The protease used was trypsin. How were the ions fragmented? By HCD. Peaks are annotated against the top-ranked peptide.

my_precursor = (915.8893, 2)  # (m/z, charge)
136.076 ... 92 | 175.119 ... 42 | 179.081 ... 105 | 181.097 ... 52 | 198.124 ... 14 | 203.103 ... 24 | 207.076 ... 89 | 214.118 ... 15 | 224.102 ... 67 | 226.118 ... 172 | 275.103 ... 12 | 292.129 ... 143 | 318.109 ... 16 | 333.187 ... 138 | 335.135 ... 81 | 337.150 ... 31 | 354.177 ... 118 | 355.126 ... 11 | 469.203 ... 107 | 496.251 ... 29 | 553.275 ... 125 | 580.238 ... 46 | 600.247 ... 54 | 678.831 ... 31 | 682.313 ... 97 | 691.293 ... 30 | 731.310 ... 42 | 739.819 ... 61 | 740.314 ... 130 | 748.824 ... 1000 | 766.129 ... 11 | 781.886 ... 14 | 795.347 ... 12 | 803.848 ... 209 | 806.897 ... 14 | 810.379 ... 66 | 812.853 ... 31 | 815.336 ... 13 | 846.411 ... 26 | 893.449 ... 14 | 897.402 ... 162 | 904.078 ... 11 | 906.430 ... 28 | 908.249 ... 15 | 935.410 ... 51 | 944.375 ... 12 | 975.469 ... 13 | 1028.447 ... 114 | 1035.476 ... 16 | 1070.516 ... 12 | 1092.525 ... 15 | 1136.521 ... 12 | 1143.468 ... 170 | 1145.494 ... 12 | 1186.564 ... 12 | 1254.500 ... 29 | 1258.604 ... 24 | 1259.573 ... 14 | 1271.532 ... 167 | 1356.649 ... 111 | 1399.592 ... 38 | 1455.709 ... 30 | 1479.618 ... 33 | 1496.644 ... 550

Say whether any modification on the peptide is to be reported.
Yes: carbamylation on the N-terminus.

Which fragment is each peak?
y1 +R at 175.119, y3 +GT at 333.187, y4 +Y at 496.251, y5 +G at 553.275, y6 +E at 682.313, y7 +Q at 810.379, y8 +S at 897.402, y9 +M at 1028.447, y10 +D at 1143.468, y11 +Q at 1271.532, y12 +Q at 1399.592, y13 +P at 1496.644, y13++ at 748.824, y14++ +Q at 812.853, b1 +(carb)-Y at 207.076, b2 +Q at 335.135, y11-NH3 at 1254.500, y12-H2O++ at 691.293, y13-NH3 at 1479.618, y13-H2O++ at 739.819, y13-NH3++ at 740.314, y14-H2O++ at 803.848, b2-NH3 at 318.109, a1 at 179.081, internal QP-CO at 198.124, internal QP at 226.118, internal QPQ at 354.177, internal PQQD at 469.203, internal PQQDM at 600.247, Y immonium at 136.076

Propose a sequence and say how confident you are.
(carb)-YQPQQDMSQEGYGTR (0.99)

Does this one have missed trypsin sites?
None.

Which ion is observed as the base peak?
mz=748.824; ion=y13++; description=the last 13 residues (PQQDMSQEGYGTR), charge 2+

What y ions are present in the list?
y1, y3, y4, y5, y6, y7, y8, y9, y10, y11, y12, y13 and y14.